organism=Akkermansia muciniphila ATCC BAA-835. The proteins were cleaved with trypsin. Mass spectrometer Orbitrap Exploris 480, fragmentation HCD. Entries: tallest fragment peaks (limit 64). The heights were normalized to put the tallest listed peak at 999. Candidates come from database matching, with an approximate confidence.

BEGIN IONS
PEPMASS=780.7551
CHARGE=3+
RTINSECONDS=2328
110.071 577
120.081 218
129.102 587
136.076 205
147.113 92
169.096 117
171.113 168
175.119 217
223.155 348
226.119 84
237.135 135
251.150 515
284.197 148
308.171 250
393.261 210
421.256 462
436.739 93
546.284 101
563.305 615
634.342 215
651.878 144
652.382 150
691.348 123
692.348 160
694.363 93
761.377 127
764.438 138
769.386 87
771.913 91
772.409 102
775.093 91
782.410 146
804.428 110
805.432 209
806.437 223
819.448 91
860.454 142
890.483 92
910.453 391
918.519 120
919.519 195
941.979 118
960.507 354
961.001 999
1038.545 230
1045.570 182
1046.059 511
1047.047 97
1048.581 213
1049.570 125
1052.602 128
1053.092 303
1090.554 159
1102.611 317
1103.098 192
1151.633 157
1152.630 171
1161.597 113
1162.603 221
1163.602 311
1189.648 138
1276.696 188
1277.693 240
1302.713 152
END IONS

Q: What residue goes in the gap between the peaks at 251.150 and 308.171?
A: Gap of 57.021 observed, consistent with residue mass 57.021 for glycine (G).

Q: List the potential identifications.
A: {"HLGIPAETAAEVLKEFAPPGHR": 0.99}

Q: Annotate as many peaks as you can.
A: imm. H = 110.071; imm. F = 120.081; internal-PA = 169.096; internal-LG = 171.113; y1 = 175.119; a2 = 223.155; b2 = 251.150; internal-LGI = 284.197; b3 = 308.171; a4 = 393.261; b4 = 421.256; b9-18^2+ = 436.739; y5-17 = 546.284; y5 = 563.305; y6 = 634.342; b15-17^2+ = 771.913; b15-17^2+ isotope = 772.409; b8 = 819.448; b9 = 890.483; y8 = 910.453; y18^2+ = 960.507; y9 = 1038.545; y20^2+ = 1045.570; b11 = 1090.554; y10 = 1151.633; y10 isotope = 1152.630; b13 = 1302.713

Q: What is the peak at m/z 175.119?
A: m/z 175.119 corresponds to y1, i.e. the last residue (R), charge 1+.